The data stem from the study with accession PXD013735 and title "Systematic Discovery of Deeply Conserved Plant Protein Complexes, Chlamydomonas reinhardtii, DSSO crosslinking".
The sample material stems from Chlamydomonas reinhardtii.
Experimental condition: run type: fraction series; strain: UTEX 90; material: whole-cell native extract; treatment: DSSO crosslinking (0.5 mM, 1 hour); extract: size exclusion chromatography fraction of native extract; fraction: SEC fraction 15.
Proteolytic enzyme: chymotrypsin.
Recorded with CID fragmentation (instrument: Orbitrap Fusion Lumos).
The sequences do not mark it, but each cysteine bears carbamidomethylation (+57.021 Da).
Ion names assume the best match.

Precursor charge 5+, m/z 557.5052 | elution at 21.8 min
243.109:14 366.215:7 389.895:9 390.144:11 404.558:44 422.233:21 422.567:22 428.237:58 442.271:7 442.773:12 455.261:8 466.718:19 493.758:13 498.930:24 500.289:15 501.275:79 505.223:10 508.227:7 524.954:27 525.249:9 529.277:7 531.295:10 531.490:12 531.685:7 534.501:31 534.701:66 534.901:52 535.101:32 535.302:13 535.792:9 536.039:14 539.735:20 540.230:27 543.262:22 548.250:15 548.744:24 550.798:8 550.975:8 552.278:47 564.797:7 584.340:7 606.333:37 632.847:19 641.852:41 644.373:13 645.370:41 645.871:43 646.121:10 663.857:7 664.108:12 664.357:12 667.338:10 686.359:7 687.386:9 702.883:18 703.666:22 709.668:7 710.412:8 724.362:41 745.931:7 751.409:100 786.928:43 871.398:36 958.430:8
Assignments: 644.373 [y6] | 645.370 [y11(2+)] | 702.883 [y12(2+) +D] | 751.409 [y13(2+) +P] | 501.275 [y13(3+)] | 786.928 [y14(2+) +A] | 524.954 [y14(3+)] | 534.501 [y23(5+)] | 493.758 [b8(2+)] | 606.333 [b10(2+) +PK] | 404.558 [b10(3+)] | 641.852 [b11(2+) +A] | 428.237 [b11(3+)] | 498.930 [b13(3+) +PD] | 632.847 [b11-H2O(2+)] | 534.701 [y23(5+) iso1] | 534.901 [y23(5+) iso2] | 535.101 [y23(5+) iso3] | 645.871 [y11(2+) iso1]
First choice: DNRTRKTNPKAPDFVRKDDRAVAL
How sure: probable, 90%
Mods: none
Chemical formula: C118H199N41O37
Mass error: -2.0 ppm
Explained intensity: 56%
Cleavages seen: 7 of 23
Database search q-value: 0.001
Protein: 38 kDa RNA-binding protein (RB38, Q6EMK7)
Residues: 59-82
Organism: Chlamydomonas reinhardtii
Measured neutral mass: 2782.490 Da
Order taken from the database: N2-N8, P9-K10, F14-D18, D19-L24